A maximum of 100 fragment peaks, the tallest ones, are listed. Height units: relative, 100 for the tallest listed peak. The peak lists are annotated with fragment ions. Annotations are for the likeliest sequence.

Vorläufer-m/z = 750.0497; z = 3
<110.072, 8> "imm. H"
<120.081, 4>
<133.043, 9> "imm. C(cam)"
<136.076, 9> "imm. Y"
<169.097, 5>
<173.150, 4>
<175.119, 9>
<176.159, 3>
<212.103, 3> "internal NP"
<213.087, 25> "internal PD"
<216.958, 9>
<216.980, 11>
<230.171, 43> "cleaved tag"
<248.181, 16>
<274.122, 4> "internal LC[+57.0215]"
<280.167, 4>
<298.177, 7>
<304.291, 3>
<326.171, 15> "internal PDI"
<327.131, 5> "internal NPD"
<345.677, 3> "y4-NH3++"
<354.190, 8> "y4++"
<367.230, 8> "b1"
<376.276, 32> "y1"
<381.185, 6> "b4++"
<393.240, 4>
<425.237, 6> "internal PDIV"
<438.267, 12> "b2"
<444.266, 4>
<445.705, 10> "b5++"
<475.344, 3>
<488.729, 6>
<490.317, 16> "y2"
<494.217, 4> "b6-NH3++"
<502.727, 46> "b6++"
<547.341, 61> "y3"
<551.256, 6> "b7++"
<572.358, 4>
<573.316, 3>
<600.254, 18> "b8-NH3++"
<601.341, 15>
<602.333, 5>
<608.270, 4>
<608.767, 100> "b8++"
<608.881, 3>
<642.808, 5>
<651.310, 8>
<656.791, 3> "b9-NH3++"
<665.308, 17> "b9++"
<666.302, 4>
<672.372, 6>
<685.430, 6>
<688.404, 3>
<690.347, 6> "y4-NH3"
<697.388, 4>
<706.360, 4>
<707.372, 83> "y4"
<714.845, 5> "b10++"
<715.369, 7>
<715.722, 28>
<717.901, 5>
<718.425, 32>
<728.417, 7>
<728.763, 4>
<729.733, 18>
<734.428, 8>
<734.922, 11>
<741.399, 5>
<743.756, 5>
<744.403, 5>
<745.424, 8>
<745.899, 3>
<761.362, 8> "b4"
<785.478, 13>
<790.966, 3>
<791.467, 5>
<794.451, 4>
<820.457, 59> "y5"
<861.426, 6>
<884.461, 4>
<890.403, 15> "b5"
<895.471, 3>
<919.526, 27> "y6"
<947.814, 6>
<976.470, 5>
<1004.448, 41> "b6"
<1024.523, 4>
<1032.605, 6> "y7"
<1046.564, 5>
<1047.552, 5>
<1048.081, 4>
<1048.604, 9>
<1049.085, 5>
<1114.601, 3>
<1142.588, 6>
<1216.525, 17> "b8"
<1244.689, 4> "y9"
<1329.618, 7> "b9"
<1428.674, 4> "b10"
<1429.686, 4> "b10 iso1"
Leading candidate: [+229.1629]-HAYC[+57.0215]ENPDIVLC[+57.0215]GNK[+229.1629]
Confidence in the match: very high, 99%
PTMs: a TMT 6/10/11-plex tag on the N-terminus, carbamidomethylation on C4, carbamidomethylation on C12 and a TMT 6/10/11-plex tag on K15; Formula: C91[13C]8H156N24[15N]2O29S2; Theoretical neutral mass: 2247.1182 Da; Precursor mass error: +4.0 ppm; Explained intensity: 66%; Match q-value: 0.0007; Source protein: Ras-related protein Rab-27A (Rab27a, P23640); Position in protein: 120-134; Precursor neutral mass: 2247.127 Da; Peptide ends: one end was not made by the enzyme

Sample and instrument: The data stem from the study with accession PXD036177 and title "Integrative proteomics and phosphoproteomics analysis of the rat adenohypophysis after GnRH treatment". Sample organism: Rattus norvegicus. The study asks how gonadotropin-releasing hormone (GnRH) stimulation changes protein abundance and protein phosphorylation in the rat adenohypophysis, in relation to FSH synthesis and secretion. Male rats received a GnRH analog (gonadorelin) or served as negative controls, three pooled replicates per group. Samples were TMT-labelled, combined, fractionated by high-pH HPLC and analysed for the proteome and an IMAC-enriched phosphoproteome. Recorded for this sample: material: adenohypophysis; multiplexed conditions: negative control and GnRH (gonadorelin) treated. Digestion protease: trypsin. Mass spectrometer: Q Exactive HF. Fragmentation method: HCD.